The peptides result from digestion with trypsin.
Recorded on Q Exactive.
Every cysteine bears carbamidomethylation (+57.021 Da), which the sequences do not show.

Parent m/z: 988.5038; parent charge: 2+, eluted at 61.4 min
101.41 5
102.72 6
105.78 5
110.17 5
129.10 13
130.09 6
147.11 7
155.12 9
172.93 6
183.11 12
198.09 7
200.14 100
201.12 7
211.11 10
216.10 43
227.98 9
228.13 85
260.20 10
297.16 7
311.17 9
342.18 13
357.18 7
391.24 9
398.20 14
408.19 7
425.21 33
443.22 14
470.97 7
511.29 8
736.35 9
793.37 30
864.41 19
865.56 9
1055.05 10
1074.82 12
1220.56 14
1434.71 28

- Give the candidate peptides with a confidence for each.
  NINTVTIEVQAGSEEMLK [very strong]

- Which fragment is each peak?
  129.10 -> y1-H2O, 130.09 -> y1-NH3, 147.11 -> y1, 183.11 -> int(TV-H2O), 198.09 -> int(NT-H2O), 200.14 -> a2, 201.12 -> int(TV), 211.11 -> b2-NH3, 216.10 -> int(NT), 228.13 -> b2, 260.20 -> y2, 342.18 -> b3, 391.24 -> y3, 425.21 -> b4-H2O, 443.22 -> b4, 736.35 -> y6, 793.37 -> y7, 864.41 -> y8, 1220.56 -> y11, 1434.71 -> y13